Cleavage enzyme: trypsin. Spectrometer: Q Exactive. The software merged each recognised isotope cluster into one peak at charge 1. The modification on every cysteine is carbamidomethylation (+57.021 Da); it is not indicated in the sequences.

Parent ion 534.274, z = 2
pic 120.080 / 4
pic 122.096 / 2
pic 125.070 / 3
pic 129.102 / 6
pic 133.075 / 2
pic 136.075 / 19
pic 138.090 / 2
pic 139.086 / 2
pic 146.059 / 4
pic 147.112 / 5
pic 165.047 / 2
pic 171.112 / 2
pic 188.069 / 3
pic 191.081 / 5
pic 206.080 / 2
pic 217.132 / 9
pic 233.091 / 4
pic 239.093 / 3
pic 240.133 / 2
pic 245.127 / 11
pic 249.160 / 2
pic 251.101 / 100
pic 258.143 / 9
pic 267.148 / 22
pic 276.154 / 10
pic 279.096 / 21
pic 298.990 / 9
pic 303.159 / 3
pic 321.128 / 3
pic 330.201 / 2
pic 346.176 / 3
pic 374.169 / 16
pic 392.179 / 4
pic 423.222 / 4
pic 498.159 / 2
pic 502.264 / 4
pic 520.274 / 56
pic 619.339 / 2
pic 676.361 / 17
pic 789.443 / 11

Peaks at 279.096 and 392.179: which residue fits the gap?
Spacing 113.083 -> leucine or isoleucine (L/I), residue mass 113.084.

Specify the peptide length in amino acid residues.
Peptide length = 9 residues.

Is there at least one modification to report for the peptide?
None.

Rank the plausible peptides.
DYLGVPFEK
Estimated confidence: 99%
Alternatives: nothing close

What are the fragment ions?
- 120.080: immonium F
- 129.102: y1-H2O
- 136.075: immonium Y
- 147.112: y1
- 171.112: internal LG
- 217.132: internal PF-CO
- 245.127: internal PF
- 251.101: a2
- 258.143: y2-H2O
- 276.154: y2
- 279.096: b2
- 374.169: b3-H2O
- 392.179: b3
- 423.222: y3
- 502.264: y4-H2O
- 520.274: y4
- 619.339: y5
- 676.361: y6
- 789.443: y7

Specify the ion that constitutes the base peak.
That's a2 at m/z 251.101, in other words the first 2 residues (DY), charge 1+, minus CO.

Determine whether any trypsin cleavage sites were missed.
Missed cleavages: none.

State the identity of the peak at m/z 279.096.
The peak at m/z 279.096 belongs to b2, i.e. the first 2 residues (DY), charge 1+.

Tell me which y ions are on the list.
y1, y2, y3, y4, y5, y6 and y7.